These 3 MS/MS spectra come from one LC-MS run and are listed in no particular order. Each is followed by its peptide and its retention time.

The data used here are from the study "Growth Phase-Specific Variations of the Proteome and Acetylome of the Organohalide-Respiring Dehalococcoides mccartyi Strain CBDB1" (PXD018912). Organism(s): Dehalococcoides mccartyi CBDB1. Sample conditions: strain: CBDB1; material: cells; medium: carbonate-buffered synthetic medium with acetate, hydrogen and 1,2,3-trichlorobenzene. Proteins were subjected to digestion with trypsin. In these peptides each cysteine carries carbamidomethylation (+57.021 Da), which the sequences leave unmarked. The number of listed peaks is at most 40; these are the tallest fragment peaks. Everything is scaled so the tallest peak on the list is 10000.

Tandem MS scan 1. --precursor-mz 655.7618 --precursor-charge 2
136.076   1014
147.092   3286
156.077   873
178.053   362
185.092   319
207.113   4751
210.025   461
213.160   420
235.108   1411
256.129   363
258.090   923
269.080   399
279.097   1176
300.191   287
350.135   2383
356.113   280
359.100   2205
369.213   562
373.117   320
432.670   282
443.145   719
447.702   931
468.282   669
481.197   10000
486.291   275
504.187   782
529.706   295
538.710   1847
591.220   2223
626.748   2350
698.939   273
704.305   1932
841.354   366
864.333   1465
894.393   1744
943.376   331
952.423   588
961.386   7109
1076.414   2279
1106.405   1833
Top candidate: AYDPCLSCSTH
Match probability: 99%
Close rivals: none in contention
Fragment matches:
136.076   1014 (Imm-Y)
147.092   3286 (?)
156.077   873 (y1)
178.053   362 (?)
185.092   319 (?)
207.113   4751 (a2)
210.025   461 (?)
213.160   420 (?)
235.108   1411 (b2)
256.129   363 (?)
258.090   923 (int PC)
269.080   399 (?)
279.097   1176 (int YD)
300.191   287 (?)
350.135   2383 (b3)
356.113   280 (?)
359.100   2205 (?)
369.213   562 (?)
373.117   320 (int DPC)
432.670   282 (y7++)
443.145   719 (?)
447.702   931 (?)
468.282   669 (?)
481.197   10000 (y8++)
486.291   275 (?)
504.187   782 (y4)
529.706   295 (y9-H2O++)
538.710   1847 (y9++)
591.220   2223 (y5)
626.748   2350 (?)
698.939   273 (?)
704.305   1932 (y6)
841.354   366 (?)
864.333   1465 (y7)
894.393   1744 (?)
943.376   331 (y8-H2O)
952.423   588 (?)
961.386   7109 (y8)
1076.414   2279 (y9)
1106.405   1833 (?)
Recorded at 34.1 min

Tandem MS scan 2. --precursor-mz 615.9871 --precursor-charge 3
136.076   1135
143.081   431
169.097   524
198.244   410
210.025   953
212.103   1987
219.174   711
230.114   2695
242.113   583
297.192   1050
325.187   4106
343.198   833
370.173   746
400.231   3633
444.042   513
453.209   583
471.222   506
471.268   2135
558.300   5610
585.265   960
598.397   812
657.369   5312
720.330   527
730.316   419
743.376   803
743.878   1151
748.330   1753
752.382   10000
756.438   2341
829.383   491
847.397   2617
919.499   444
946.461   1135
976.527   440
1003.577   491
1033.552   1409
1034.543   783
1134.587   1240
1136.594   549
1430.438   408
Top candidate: [Carbamyl]-VSLPGSGATGGYVVSAPGAR
Match probability: 85%
Close rivals: none in contention
Fragment matches:
136.076   1135 (Imm-Y)
143.081   431 (b1)
169.097   524 (int AP)
198.244   410 (?)
210.025   953 (?)
212.103   1987 (b2-H2O)
219.174   711 (?)
230.114   2695 (b2)
242.113   583 (int PGS)
297.192   1050 (?)
325.187   4106 (b3-H2O)
343.198   833 (b3)
370.173   746 (int PGSGA)
400.231   3633 (y4)
444.042   513 (?)
453.209   583 (?)
471.222   506 (int PGSGAT)
471.268   2135 (y5)
558.300   5610 (y6)
585.265   960 (?)
598.397   812 (?)
657.369   5312 (y7)
720.330   527 (?)
730.316   419 (?)
743.376   803 (y17-H2O++)
743.878   1151 (y17-H2O++ isotope)
748.330   1753 (?)
752.382   10000 (y17++)
756.438   2341 (y8)
829.383   491 (?)
847.397   2617 (?)
919.499   444 (y9)
946.461   1135 (?)
976.527   440 (y10)
1003.577   491 (?)
1033.552   1409 (y11)
1034.543   783 (?)
1134.587   1240 (y12)
1136.594   549 (?)
1430.438   408 (?)
Recorded at 82.1 min

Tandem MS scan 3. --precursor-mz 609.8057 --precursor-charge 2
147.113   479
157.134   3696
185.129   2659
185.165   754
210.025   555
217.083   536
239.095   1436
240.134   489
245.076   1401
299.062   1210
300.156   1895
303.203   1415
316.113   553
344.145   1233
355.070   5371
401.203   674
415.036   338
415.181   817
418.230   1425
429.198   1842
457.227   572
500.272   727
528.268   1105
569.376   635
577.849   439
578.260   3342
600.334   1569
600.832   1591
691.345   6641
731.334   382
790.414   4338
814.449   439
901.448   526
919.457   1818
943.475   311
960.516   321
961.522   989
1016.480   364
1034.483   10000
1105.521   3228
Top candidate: LADEVLCN[Deamidated]GVK
Match probability: 99%
Close rivals: none in contention
Fragment matches:
147.113   479 (y1)
157.134   3696 (a2)
185.129   2659 (b2)
185.165   754 (?)
210.025   555 (?)
217.083   536 (int DE-CO)
239.095   1436 (?)
240.134   489 (?)
245.076   1401 (int DE)
299.062   1210 (?)
300.156   1895 (b3)
303.203   1415 (y3)
316.113   553 (int ADE)
344.145   1233 (int DEV)
355.070   5371 (?)
401.203   674 (y4-NH3)
415.036   338 (?)
415.181   817 (int ADEV)
418.230   1425 (y4)
429.198   1842 (b4)
457.227   572 (int DEVL)
500.272   727 (a5)
528.268   1105 (b5)
569.376   635 (?)
577.849   439 (?)
578.260   3342 (y5)
600.334   1569 (?)
600.832   1591 (?)
691.345   6641 (y6)
731.334   382 (?)
790.414   4338 (y7)
814.449   439 (?)
901.448   526 (y8-H2O)
919.457   1818 (y8)
943.475   311 (?)
960.516   321 (?)
961.522   989 (?)
1016.480   364 (y9-H2O)
1034.483   10000 (y9)
1105.521   3228 (y10)
Recorded at 48.7 min